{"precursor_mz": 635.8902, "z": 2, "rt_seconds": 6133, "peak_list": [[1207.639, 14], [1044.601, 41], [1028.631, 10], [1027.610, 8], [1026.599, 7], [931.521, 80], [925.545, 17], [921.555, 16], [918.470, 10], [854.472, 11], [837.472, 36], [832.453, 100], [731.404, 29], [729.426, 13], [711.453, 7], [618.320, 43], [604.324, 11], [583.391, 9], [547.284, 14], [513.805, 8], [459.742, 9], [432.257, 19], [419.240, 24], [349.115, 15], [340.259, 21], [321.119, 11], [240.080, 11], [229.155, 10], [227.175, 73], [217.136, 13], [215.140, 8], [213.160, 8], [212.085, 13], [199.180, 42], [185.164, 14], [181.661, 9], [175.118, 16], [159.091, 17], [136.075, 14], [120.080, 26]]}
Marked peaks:
- 175.118: y1 +R
- 432.257: y4 +VAS
- 547.284: y5 +D
- 618.320: y6 +A
- 731.404: y7 +L
- 832.453: y8 +T
- 931.521: y9 +V
- 1044.601: y10 +I
- 227.175: b2 +LL
- 340.259: b3 +I
- 1026.599: y10-H2O
- 513.805: y10-H2O++
- 199.180: a2
- 185.164: int. IV-CO
- 213.160: int. IV
- 215.140: int. TL
- 1027.610: y10-H2O isotope
Peptide candidates:
1. LLIVTLADVASR (0.99)
Mods: none
Chemical formula: C57H103N15O17
Calculated mass: 1269.7656 Da
Precursor mass error: +0.2 ppm
Intensity explained: 62%
Cleavages seen: 8 of 11
Protein: Probable peptidase (Rv0457c, O07178)
Residues whose order the peaks leave open: V9-S11

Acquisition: Organism of origin: Mycobacterium tuberculosis H37Rv. The sample was digested using trypsin. Acquisition was done on Orbitrap Eclipse.